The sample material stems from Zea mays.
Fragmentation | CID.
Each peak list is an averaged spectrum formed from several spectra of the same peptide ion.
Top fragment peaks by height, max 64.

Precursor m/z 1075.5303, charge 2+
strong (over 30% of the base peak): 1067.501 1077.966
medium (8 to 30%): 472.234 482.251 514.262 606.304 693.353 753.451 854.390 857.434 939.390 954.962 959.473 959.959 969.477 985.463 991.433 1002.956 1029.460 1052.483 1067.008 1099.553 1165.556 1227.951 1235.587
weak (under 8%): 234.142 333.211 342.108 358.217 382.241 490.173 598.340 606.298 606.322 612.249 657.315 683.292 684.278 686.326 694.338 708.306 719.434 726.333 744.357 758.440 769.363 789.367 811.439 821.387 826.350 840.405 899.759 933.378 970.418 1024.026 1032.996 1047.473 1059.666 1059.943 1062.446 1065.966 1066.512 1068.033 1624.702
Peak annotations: y2 = 234.142, y3 = 333.211, y6 = 606.304, y7 = 693.353, y9 = 939.390, y10 = 1052.483, y11 = 1165.556, b9 = 985.463, b7-NH3 = 726.333, p-H2O(2+) = 1066.512, p-NH3(2+) = 1067.008, p-NH3(2+) M+1 = 1067.501
First choice: LELGQDSIEILDMSGSEVSK
Estimated probability: 90%
Alternative assignments: none in contention
Chemical formula: C90H152N22O36S; Matched intensity: 24%; Residues whose order the peaks leave open: L1-E9, D12-M13, G15-E17, S19-K20